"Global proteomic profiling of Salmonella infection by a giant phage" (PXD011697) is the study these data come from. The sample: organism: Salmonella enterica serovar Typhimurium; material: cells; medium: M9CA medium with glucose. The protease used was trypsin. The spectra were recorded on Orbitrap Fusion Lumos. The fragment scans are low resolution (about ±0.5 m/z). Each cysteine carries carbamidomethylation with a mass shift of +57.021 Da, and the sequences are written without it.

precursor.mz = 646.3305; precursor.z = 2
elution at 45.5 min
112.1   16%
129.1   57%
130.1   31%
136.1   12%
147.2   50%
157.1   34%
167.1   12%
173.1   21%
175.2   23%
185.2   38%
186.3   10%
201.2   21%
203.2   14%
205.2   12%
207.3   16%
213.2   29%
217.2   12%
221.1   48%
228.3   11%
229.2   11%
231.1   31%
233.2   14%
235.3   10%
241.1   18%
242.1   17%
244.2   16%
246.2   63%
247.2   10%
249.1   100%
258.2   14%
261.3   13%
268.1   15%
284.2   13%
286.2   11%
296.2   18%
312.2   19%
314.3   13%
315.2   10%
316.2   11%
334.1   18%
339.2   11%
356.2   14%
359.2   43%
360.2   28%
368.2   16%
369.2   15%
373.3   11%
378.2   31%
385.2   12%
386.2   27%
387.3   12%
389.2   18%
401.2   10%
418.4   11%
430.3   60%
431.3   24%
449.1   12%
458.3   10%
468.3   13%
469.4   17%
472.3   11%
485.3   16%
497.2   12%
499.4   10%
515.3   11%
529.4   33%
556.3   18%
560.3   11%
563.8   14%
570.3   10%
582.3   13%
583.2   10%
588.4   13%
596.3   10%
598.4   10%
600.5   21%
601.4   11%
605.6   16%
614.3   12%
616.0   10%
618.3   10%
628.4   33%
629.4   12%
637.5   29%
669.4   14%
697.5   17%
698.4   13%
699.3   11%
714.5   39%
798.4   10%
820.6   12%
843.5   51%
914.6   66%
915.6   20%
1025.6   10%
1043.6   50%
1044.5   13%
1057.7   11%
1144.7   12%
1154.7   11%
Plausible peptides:
* M[Oxidation]TEAENAVAIVK (near certain)
Modified residues: oxidation on M1; Chemical formula: C54H94N14O20S; Calculated mass: 1290.6490 Da; Bonds covered: 11 of 11; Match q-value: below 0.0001; Stretches of unproven order: none
Marked peaks: 129.1 is y1-H2O+, 147.2 is y1+, 221.1 is a2+, 231.1 is b2-H2O+, 246.2 is y2+, 249.1 is b2+, 359.2 is y3+, 378.2 is b3+, 430.3 is y4+, 431.3 is y4+ iso1, 529.4 is y5+, 560.3 is b5-H2O+, 600.5 is y6+, 601.4 is y6+ iso1, 637.5 is prec-H2O++, 697.5 is y7-NH3+, 714.5 is y7+, 843.5 is y8+, 914.6 is y9+, 915.6 is y9+ iso1, 1025.6 is y10-H2O+, 1043.6 is y10+, 1044.5 is y10+ iso1, 1144.7 is y11+